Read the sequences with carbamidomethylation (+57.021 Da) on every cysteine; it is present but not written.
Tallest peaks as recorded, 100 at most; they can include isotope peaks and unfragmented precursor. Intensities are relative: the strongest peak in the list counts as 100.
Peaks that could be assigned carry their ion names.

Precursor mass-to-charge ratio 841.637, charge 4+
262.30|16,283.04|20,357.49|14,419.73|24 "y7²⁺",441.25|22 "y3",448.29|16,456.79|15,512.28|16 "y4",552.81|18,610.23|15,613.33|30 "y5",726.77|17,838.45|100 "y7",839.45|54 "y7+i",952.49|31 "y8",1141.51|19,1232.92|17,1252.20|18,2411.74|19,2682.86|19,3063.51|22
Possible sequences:
1. KADCTFSMSDEDLLHLMTGQMNPQTAFFK, probability 60%

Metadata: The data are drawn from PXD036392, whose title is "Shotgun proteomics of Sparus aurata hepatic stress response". The biological material was derived from Sparus aurata. Protease: trypsin. Instrument = Q Exactive.